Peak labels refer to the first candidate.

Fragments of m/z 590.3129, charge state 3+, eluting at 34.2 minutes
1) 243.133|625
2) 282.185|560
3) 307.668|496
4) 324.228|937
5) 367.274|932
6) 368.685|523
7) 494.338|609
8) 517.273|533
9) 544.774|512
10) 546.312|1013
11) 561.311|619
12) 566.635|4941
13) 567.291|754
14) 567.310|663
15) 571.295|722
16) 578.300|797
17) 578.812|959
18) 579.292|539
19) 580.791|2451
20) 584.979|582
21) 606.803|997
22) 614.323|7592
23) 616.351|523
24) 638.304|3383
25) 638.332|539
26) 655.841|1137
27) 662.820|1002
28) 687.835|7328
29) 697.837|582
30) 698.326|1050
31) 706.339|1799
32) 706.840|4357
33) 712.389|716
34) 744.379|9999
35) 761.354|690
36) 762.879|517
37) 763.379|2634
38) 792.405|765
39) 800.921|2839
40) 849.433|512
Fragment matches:
m/z 744.379: y13²⁺
m/z 614.323: y5
m/z 687.835: y12²⁺
m/z 566.635: y15³⁺
m/z 638.304: y11²⁺
m/z 800.921: y14²⁺
m/z 580.791: y10²⁺
m/z 655.841: y12-CH4SO²⁺
m/z 324.228: PIL internal
m/z 578.300: b11²⁺
m/z 792.405: y14-NH3²⁺
m/z 761.354: y6
m/z 494.338: b5
m/z 282.185: b3
m/z 517.273: y4
m/z 849.433: y15²⁺
m/z 307.668: y5²⁺
Proposed sequence: APILVDGKDVM(+15.99)PEVNR (secure)
Calculated mass: 1767.9189 Da
Mass error: -1.2 ppm
Bond coverage: 9 of 15
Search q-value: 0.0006
Organism: Bos taurus
Neutral mass: 1767.917 Da
Specificity: one end was not made by the enzyme
Order taken from the database: G7-V10, E13-R16

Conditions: Origin (species): Bos taurus. Conditions of this sample: material: feces; setting: rewilded free-ranging herd, forest and coastal foraging; extract: microbial cell protein, in-gel tryptic digest. Proteins were subjected to digestion with trypsin. The instrument was timsTOF Pro.